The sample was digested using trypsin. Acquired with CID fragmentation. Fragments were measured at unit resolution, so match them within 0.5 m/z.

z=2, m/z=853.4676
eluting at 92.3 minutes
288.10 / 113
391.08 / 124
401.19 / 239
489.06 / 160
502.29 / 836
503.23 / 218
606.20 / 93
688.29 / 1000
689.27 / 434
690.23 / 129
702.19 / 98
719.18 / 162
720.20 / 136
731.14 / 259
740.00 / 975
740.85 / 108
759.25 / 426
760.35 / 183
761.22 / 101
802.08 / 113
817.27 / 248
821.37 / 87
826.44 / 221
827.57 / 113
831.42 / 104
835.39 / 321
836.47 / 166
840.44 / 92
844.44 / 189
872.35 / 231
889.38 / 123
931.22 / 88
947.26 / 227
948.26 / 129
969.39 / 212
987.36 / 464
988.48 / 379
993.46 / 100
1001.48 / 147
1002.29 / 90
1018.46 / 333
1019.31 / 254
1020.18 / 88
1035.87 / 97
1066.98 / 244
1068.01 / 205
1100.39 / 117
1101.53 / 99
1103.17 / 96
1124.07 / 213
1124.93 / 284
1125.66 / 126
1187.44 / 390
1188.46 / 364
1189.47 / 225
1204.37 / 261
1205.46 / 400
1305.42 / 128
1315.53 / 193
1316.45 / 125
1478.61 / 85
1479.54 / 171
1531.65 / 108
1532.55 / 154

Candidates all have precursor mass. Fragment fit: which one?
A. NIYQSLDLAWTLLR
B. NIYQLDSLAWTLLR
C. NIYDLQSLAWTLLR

A fits best.

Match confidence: near certain
Annotation:
- 288.10: y2
- 391.08: b3
- 401.19: y3
- 502.29: y4
- 503.23: y4 13C
- 606.20: b5
- 688.29: y5
- 689.27: y5 13C
- 702.19: b6-NH3
- 719.18: b6
- 740.00: y12++
- 759.25: y6
- 760.35: y6 13C
- 817.27: b7-NH3
- 844.44: precursor-H2O++
- 872.35: y7
- 947.26: b8
- 948.26: b8 13C
- 969.39: y8-H2O
- 987.36: y8
- 1018.46: b9
- 1019.31: b9 13C
- 1100.39: y9
- 1101.53: y9 13C
- 1187.44: y10
- 1188.46: y10 13C
- 1204.37: b10
- 1305.42: b11
- 1315.53: y11
- 1316.45: y11 13C
- 1478.61: y12
- 1531.65: b13